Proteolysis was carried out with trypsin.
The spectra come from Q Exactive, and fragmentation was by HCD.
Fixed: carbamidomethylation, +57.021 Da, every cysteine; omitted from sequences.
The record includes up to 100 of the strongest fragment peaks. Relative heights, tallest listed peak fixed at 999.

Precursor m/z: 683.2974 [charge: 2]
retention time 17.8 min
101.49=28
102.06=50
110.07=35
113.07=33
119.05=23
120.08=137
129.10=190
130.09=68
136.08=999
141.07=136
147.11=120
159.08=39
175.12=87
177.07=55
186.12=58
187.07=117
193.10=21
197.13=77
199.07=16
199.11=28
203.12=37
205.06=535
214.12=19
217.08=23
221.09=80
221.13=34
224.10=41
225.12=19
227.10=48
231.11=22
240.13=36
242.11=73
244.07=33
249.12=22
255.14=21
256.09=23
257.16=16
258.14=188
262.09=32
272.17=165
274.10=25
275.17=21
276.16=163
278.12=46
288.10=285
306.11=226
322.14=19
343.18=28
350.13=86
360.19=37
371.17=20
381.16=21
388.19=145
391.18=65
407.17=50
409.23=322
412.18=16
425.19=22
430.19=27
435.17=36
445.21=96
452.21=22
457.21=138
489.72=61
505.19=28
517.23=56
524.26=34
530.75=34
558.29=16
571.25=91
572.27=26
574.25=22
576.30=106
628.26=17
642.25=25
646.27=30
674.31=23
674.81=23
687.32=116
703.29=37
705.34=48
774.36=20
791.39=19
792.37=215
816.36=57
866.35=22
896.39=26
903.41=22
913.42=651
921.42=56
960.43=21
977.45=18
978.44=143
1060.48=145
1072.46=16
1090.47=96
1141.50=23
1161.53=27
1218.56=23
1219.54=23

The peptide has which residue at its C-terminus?
Arginine [R].

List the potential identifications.
M(+15.99)GTFPQ(+0.98)YDHPR (0.99)

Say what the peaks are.
110.07 (imm. H), 120.08 (imm. F), 136.08 (imm. Y), 141.07 (b2-CH4SO), 159.08 (internal-GT), 175.12 (y1), 177.07 (a2), 199.11 (internal-PQ(+0.98)-CO), 205.06 (b2), 221.13 (internal-TF-CO), 227.10 (internal-PQ(+0.98)), 231.11 (internal-TF-H2O), 242.11 (b3-CH4SO), 249.12 (internal-TF), 255.14 (y2-NH3), 272.17 (y2), 278.12 (a3), 288.10 (b3-H2O), 306.11 (b3), 409.23 (y3), 435.17 (b4-H2O), 457.21 (y7++), 505.19 (internal-PQ(+0.98)YD), 524.26 (y4), 530.75 (y8++), 572.27 (y9-H2O++), 642.25 (internal-PQ(+0.98)YDH), 687.32 (y5), 816.36 (y6), 896.39 (y7-NH3), 913.42 (y7), 1060.48 (y8), 1161.53 (y9), 1218.56 (y10)

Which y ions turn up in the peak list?
y1, y2, y3, y4, y5, y6, y7, y8, y9 and y10.

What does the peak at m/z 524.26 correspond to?
m/z 524.26 is labelled y4, which refers to the last 4 residues (DHPR), charge 1+.

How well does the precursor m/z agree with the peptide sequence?
The theoretical value, m/z 683.2982, yields a relative error of -1.2 ppm.

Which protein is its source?
Aldehyde-alcohol dehydrogenase (Cthe_0423, A3DCI2, Acetivibrio thermocellus), residues 767 to 777.